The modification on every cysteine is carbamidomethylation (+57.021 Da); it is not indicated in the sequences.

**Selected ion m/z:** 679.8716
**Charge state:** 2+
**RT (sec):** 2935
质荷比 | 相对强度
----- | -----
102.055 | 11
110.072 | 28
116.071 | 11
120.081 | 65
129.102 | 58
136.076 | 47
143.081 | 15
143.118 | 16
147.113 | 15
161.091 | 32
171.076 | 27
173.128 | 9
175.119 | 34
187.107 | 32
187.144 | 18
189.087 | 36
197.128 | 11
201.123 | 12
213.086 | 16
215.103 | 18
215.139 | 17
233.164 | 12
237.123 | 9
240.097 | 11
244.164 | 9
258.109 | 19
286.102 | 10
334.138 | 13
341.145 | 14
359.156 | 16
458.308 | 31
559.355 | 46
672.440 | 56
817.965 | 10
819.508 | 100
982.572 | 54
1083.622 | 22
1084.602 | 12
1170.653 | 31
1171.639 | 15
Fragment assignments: y1+ +R 175.119, y4+ +GIL 458.308, y5+ +T 559.355, y6+ +L 672.440, y7+ +F 819.508, y8+ +Y 982.572, y9+ +T 1083.622, y10+ +S 1170.653, b2+ +TS 189.087, b2-H2O+ 171.076, b3-H2O+ 258.109, b4-H2O+ 359.156, a2+ 161.091, internal-LT-CO 187.144, internal-LT-H2O 197.128, internal-LT 215.139, immonium F 120.081, immonium Y 136.076
Assignment: TSSTYFLTGILR
Confidence: almost certain, 99%
PTMs: none
Elemental formula: C62H99N15O19
Calculated monoisotopic mass: 1357.7242 Da
Mass error: +3.3 ppm
Bond coverage: 8 of 11
Protein match: UDP-N-acetylmuramyl-tripeptide synthetase (murE, E6MGL1)

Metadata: Species listed for the study: Anaerostipes caccae and Pseudoramibacter alactolyticus. Sample conditions: material: cells; time: mid-exponential phase. The peptides come from proteins digested with trypsin. Instrument and fragmentation method: Q Exactive, HCD.